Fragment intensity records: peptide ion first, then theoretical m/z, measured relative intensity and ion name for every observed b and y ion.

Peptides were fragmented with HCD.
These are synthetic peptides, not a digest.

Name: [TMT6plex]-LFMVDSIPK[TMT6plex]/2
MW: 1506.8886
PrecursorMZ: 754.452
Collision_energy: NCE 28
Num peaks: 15
343.254 29 b1
376.276 4 y1
473.328 100 y2
490.323 15 b2
586.413 5 y3
621.363 16 b3
673.445 38 y4
720.432 14 b4
788.472 16 y5
835.459 36 b5
887.540 9 y6
922.491 12 b6
1018.580 11 y7
1035.575 21 b7
1165.649 10 y8

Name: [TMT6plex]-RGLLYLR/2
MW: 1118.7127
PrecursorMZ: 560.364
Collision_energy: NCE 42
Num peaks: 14
175.119 100 y1
288.203 4 y2
335.234 9 b4^2
386.271 8 b1
416.766 17 b5^2
443.293 2 b2
451.266 3 y3
473.308 10 b6^2
556.377 5 b3
564.350 3 y4
669.461 10 b4
677.434 2 y5
734.456 19 y6
832.524 15 b5

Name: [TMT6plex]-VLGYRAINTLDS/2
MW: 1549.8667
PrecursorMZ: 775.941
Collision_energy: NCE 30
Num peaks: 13
221.077 2 y2
329.239 18 b1
442.323 8 b2
445.276 2 b6^2
499.344 2 b3
501.819 3 b7^2
558.840 5 b8^2
609.364 13 b9^2
662.407 1 b4
665.906 18 b10^2
723.419 100 b11^2
1109.559 3 y10
1222.643 5 y11